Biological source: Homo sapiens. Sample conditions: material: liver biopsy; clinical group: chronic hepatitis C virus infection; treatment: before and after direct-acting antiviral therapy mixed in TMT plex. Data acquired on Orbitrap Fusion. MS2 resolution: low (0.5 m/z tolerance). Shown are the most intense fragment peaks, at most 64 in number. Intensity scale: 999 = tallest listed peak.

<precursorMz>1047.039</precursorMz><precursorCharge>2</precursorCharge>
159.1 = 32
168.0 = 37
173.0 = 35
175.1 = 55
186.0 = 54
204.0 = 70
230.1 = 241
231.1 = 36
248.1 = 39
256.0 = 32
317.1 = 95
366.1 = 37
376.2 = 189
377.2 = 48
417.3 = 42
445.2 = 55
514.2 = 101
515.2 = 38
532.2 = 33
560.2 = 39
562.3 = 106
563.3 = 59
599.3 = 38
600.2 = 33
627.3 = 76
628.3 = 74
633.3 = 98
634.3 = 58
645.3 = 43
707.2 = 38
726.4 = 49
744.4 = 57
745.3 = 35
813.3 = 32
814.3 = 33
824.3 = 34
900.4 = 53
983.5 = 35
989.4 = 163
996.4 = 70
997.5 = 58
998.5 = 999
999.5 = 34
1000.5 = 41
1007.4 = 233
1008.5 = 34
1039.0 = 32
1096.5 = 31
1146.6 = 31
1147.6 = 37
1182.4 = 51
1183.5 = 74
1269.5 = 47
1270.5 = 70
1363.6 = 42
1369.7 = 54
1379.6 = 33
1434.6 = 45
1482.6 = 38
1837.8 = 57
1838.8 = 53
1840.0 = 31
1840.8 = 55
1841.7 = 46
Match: [TMT6plex]-SQSIVS[Phospho]SVFSEAWK[TMT6plex], 0.55; [TMT6plex]-SQS[Phospho]IVSSVFSEAWK[TMT6plex], 0.25; [TMT6plex]-SQSIVSS[Phospho]VFSEAWK[TMT6plex], 0.20
From protein: Ras-associated and pleckstrin homology domains-containing protein 1 (RAPH1, Q70E73); Species: Homo sapiens
Peak labels, taking the likeliest candidate: 376.2 -> y1 +K[TMT6plex]; 562.3 -> y2 +W; 633.3 -> y3 +A; 996.4 -> y6 +FSE; 317.1 -> b1 +[TMT6plex]-S; 445.2 -> b2 +Q; 532.2 -> b3 +S; 645.3 -> b4 +I; 514.2 -> b3-H2O; 627.3 -> b4-H2O; 726.4 -> b5-H2O; 813.3 -> b6-H3PO4; 900.4 -> b7-H3PO4; 1146.6 -> b9-H3PO4; 417.3 -> a2; 159.1 -> Imm-W; 377.2 -> y1 13C